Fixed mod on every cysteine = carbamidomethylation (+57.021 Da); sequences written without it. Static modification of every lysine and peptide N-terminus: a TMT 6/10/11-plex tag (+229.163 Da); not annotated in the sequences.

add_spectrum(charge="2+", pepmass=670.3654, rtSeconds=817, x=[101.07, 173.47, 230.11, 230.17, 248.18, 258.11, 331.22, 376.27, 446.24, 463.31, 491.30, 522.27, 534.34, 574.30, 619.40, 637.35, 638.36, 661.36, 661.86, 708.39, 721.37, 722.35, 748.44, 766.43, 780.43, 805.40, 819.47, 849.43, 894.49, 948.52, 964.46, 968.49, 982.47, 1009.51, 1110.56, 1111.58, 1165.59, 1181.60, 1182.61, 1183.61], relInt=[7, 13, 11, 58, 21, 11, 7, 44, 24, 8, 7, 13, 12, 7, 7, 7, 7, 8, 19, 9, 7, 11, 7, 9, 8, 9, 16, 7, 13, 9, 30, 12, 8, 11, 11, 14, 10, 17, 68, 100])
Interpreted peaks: [(376.27, "y1"), (491.30, "y2"), (766.43, "y4"), (894.49, "y5"), (1009.51, "y6"), (331.22, "b1"), (446.24, "b2"), (574.30, "b3"), (721.37, "b4"), (849.43, "b5"), (964.46, "b6"), (661.36, "p-H2O²⁺"), (101.07, "imm(Q)"), (230.17, "tag ion")]
Peptide candidates:
1. TDQFQDK [0.99]
Intensity explained: 35% | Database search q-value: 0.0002 | From protein: Putative integral membrane protein (CTHT_0001930, G0RZ72) | Position in protein: 649-655 | Protein's organism: Chaetomium thermophilum | Observed mass: 1338.716 Da | Stretches of unproven order: none

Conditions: Sample: Thermochaetoides thermophila. Experimental condition: strain: CGMCC 3.17990; material: mycelium; medium: CCM medium; time: 3 days growth; temperature: 30, 50 and 55 °C mixed in one TMT set; fraction: 9. The protease used was trypsin. Data were collected with HCD fragmentation on Q Exactive Plus.